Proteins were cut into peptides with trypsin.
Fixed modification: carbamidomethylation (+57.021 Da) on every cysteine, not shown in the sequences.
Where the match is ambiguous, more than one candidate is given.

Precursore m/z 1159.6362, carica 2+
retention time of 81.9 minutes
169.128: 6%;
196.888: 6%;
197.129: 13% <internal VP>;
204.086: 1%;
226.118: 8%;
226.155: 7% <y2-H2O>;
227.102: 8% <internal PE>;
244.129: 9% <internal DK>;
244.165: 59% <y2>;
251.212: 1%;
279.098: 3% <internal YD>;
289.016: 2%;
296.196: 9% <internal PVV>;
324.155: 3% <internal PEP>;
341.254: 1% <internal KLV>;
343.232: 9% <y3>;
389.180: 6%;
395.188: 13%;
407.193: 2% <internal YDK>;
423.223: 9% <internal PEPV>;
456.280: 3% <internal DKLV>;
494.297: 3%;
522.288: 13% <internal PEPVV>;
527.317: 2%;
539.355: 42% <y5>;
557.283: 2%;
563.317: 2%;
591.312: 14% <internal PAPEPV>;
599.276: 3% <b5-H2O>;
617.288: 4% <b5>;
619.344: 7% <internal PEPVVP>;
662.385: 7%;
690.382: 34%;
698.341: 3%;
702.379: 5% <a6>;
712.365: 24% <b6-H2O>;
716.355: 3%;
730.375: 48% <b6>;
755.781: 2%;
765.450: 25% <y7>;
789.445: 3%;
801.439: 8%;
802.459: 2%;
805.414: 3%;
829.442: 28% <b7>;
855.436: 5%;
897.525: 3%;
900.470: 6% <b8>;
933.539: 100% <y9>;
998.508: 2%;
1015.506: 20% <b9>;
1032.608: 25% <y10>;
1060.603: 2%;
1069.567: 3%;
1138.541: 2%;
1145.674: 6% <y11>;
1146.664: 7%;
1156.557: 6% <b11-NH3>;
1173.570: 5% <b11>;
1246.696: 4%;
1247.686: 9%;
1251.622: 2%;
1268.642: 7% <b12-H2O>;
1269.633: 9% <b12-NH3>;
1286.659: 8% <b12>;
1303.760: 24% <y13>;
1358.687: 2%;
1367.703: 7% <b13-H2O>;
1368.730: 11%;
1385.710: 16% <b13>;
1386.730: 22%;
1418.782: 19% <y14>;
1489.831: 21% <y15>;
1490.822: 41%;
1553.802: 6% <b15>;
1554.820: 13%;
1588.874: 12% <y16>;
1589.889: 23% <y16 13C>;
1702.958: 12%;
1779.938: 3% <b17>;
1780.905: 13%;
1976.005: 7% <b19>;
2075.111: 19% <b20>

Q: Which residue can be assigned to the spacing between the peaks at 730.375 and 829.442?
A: Difference 99.067, in line with valine (V) (residue mass 99.068).

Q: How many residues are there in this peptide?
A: Number of residues: 22.

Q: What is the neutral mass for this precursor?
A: 2317.258 Da, from (m/z − 1.00728) × 2.

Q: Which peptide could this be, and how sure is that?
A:
#1 [Gln->pyro-Glu]-QVYDKLVADGTIVPAPEPVVPK (prob. 99%)

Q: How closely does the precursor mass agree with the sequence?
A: The deviation from the calculated m/z of 1159.6358 is +0.4 ppm.